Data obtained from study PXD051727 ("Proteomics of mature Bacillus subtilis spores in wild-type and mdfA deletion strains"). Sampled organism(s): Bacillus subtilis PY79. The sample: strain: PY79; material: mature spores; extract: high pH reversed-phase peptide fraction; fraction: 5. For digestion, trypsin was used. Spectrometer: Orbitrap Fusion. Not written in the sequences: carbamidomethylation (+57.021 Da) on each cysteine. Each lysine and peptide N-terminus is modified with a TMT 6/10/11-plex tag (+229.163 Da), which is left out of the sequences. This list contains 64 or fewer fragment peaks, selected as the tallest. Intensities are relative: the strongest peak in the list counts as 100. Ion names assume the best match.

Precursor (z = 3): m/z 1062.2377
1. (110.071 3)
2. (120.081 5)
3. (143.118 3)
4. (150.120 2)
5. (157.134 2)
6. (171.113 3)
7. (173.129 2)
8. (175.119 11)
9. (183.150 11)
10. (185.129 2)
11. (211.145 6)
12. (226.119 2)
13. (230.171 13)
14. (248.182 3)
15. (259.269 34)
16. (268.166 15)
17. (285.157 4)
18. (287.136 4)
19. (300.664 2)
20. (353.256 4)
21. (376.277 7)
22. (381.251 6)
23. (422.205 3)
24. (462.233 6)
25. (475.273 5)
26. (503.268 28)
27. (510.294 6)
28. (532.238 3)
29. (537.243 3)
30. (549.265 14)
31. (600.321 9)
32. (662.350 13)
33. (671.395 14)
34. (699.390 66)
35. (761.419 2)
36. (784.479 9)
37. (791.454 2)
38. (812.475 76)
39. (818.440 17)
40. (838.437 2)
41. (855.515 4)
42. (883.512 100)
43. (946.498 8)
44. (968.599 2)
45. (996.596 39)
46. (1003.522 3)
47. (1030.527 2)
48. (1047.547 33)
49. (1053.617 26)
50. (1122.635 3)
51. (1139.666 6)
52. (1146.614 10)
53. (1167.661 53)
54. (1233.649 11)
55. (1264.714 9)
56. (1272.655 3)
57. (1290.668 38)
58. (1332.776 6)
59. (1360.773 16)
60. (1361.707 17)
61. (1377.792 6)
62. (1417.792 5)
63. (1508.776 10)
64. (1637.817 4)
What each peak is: y1 +R = 175.119, y4 +GTE = 462.233, y5 +S = 549.265, y6 +I = 662.350, y7 +V = 761.419, y8 +G = 818.440, y9 +Q = 946.498, y10 +T = 1047.547, y11 +V = 1146.614, y12 +S = 1233.649, y13 +G = 1290.668, y14 +A = 1361.707, y15 +F = 1508.776, y16 +E = 1637.817, b3 +SGE = 503.268, b4 +P = 600.321, b5 +V = 699.390, b6 +I = 812.475, b7 +A = 883.512, b8 +I = 996.596, b9 +G = 1053.617, b10 +N = 1167.661, b11 +P = 1264.714, b12 +L = 1377.792, y2-NH3 = 287.136, y5-NH3 = 532.238, y10-NH3 = 1030.527, y13-H2O = 1272.655, b12-NH3 = 1360.773, b13-NH3 = 1417.792, a3 = 475.273, a5 = 671.395, a6 = 784.479, a7 = 855.515, a8 = 968.599, a10 = 1139.666, internal IG-CO = 143.118, internal IA-CO = 157.134, internal IG = 171.113, internal PL-CO = 183.150, internal IA = 185.129, internal PL = 211.145, internal PLG = 268.166, internal IGN = 285.157, internal PVIA = 381.251, internal PLGLE = 510.294, immonium F = 120.081, cleaved tag = 230.171
Top hit: SGEPVIAIGNPLGLEFAGSVTQGVISGTER (0.99)
Monoisotopic mass: 3183.6978 Da | Error: -2.1 ppm | Share of listed intensity explained: 90% | Backbone bonds with an ion: 24 of 29 | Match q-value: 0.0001 | Protein's organism: Bacillus subtilis | Observed mass: 3183.691 Da